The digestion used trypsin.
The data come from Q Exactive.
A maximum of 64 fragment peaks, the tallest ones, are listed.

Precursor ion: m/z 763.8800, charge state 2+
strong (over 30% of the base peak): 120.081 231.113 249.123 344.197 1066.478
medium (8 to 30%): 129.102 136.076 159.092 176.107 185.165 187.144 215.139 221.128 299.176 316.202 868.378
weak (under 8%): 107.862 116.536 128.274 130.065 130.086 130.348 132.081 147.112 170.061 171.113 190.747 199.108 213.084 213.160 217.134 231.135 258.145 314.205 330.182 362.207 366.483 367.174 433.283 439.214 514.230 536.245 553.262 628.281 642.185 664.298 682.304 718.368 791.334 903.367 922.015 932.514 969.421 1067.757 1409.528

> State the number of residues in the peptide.
The peptide is 12 residues long.

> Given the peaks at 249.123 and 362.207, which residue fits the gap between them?
The gap amounts to 113.084; the matching residue is leucine or isoleucine (L/I) at residue mass 113.084.

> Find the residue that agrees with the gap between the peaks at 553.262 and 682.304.
The match is glutamate (E): gap 129.042, residue mass 129.043.

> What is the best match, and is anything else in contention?
FTIVPTWENYEK
Conf.: very strong

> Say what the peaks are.
mz,ion
120.08,imm F
129.10,y1-H2O
130.09,y1-NH3
136.08,imm Y
147.11,y1
159.09,imm W
171.11,internal-PT-CO
185.17,internal-IV-CO
187.14,internal-TI-CO
199.11,internal-PT
213.16,internal-IV
215.14,internal-TI
221.13,a2
231.11,b2-H2O
249.12,b2
258.15,y2-H2O
314.21,internal-TIV
344.20,b3-H2O
362.21,b3
439.21,y3
514.23,internal-PTWE
553.26,y4
664.30,y5-H2O
682.30,y5
791.33,internal-PTWENY
868.38,y6
969.42,y7
1066.48,y8

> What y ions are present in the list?
y1, y3, y4, y5, y6, y7 and y8.

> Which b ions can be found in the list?
b2 and b3.

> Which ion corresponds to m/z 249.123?
Peak m/z 249.123 -> b2: the first 2 residues (FT), charge 1+.